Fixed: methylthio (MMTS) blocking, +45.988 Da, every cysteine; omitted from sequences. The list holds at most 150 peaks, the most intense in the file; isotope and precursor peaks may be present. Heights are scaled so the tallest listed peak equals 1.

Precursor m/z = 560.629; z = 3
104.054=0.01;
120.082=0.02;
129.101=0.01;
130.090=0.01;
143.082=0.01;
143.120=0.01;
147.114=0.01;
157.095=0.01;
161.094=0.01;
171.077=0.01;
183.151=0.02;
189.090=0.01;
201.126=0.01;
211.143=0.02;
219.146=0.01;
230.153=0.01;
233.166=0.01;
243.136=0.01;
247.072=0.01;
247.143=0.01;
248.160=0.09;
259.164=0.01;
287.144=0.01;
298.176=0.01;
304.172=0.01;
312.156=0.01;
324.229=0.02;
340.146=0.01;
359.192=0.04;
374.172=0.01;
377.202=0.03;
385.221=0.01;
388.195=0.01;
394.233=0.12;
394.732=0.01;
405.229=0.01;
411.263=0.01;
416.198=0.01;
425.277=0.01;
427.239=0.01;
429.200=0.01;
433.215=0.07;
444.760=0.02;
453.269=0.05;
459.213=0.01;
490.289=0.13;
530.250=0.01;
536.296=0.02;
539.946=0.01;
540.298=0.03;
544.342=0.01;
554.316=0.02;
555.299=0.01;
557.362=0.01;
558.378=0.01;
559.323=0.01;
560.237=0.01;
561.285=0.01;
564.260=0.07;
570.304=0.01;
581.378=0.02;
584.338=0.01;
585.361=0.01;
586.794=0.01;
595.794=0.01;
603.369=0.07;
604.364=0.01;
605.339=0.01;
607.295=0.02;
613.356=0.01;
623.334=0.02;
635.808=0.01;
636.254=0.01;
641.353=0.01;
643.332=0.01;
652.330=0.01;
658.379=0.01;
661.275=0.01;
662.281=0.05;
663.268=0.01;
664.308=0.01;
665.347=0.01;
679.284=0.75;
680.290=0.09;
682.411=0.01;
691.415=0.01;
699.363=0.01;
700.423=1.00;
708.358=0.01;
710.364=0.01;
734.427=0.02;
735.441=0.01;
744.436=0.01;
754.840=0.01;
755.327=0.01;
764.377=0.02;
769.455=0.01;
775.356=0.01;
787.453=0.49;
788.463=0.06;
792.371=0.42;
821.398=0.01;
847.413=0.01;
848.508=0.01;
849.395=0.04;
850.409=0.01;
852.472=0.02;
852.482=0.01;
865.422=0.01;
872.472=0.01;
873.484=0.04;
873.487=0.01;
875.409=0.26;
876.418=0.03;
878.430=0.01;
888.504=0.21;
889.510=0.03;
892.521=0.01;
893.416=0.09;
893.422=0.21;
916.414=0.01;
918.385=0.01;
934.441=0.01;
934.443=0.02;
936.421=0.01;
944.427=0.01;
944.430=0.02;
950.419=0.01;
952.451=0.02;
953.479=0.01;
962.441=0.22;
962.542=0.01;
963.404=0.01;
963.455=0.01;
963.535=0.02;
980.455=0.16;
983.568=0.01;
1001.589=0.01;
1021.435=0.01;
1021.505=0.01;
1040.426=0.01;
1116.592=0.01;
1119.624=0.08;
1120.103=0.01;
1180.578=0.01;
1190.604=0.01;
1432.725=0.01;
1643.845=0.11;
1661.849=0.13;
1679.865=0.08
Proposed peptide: RFEMDLTSPILETK
Confidence: 99%
Explained intensity: 79%; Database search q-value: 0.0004; From protein: Ubiquitin carboxyl-terminal hydrolase, putative (Tb09.160.4020, Q38F03); Residues: 309-322; Organism: Trypanosoma brucei; Order not shown by the fragments: R1-F2
What each peak is:
- y(1), 147.11
- y(2), 248.16
- y(3), 377.20
- y(4), 490.29
- y(5), 603.37
- y(6), 700.42
- y(7), 787.45
- y(7) 2+, 394.23
- y(8), 888.50
- y(8) 2+, 444.76
- y(9), 1001.59
- y(10), 1116.59
- b(2), 304.17
- b(3), 433.22
- b(4), 564.26
- b(5), 679.28
- b(5) 2+, 340.15
- b(6), 792.37
- b(7), 893.42
- b(8), 980.46
- b(10), 1190.60
- b(10) 2+, 595.79
- b(11) 2+, 652.33
- b(12), 1432.73
- y(1)-H2O, 129.10
- y(1)-NH3, 130.09
- y(2)-H2O, 230.15
- y(3)-H2O, 359.19
- y(5)-H2O, 585.36
- y(6)-H2O, 682.41
- y(7)-H2O, 769.46
- y(7)-H2O 2+, 385.22
- y(9)-H2O, 983.57
- b(2)-NH3, 287.14
- b(3)-NH3, 416.20
- b(5)-H2O, 661.28
- b(6)-NH3, 775.36
- b(7)-H2O, 875.41
- b(8)-H2O, 962.44
- b(8)-NH3, 963.40
- b(9)-H2O 2+, 530.25
- b(10)-H2O 2+, 586.79
- b(11)-H2O 2+, 643.33
- b(12)-NH3 2+, 708.36
- a(3), 405.23
- a(6), 764.38
- a(7), 865.42
- a(8), 952.45
- parent, 1679.87
- int(TS-CO), 161.09
- int(TS-H2O), 171.08
- int(PI-CO), 183.15
- int(TS), 189.09
- int(PI), 211.14
- int(LE), 243.14
- int(MD), 247.07
- int(SPI), 298.18
- int(PIL), 324.23
- int(SPIL), 411.26
- int(PILE), 453.27
- int(PILET), 554.32
- imm(M), 104.05
- imm(F), 120.08
- y(7) 2+ iso1, 394.73
- y(5) iso1, 604.36
- b(5) iso1, 680.29
- y(7) iso1, 788.46
- b(7)-H2O iso1, 876.42
- y(8) iso1, 889.51
- b(8)-H2O iso1, 963.46

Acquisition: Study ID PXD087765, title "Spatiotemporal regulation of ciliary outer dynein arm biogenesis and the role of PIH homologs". Taxon: Trypanosoma brucei. The sample was digested using trypsin. Spectrometer: TripleTOF 5600.